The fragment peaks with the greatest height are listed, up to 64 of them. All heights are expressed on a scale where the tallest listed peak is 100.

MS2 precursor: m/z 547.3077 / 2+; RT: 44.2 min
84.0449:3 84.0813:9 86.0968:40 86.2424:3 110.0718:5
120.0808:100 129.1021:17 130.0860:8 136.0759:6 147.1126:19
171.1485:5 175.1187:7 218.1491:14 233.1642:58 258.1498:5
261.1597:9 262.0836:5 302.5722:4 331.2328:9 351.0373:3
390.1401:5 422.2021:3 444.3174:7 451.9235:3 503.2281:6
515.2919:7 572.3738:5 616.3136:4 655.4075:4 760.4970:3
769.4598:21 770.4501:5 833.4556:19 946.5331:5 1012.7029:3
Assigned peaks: 120.0808 -> immonium F; 233.1642 -> a2; 86.0968 -> immonium L/I; 769.4598 -> y7-CH4SO; 833.4556 -> y7; 147.1126 -> y1; 129.1021 -> y1-H2O; 218.1491 -> y2; 84.0813 -> immonium K-NH3; 261.1597 -> b2; 331.2328 -> y3; 130.0860 -> y1-NH3; 444.3174 -> y4; 503.2281 -> int LNM(+15.99)Q; 572.3738 -> y5; 390.1401 -> int NM(+15.99)Q; 946.5331 -> y8; 262.0836 -> int NM(+15.99); 655.4075 -> y6-CH4SO; 84.0449 -> immonium Q-NH3
Candidates, best first: {"FLNM(+15.99)QLLAK": "99%"}
Modifications: oxidation on M4
Theoretical neutral mass: 1092.6002 Da
Error: +0.6 ppm
Share of listed intensity explained: 85%
Bonds covered: 7 of 8
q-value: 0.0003

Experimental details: Sampled organism(s): Aspergillus brasiliensis CBS 101740. Recorded for this sample: strain: CBS 101740; material: conidia; treatment: untreated control; dose: 0 J/cm2. Digestion enzyme: trypsin. The instrument was Q Exactive HF.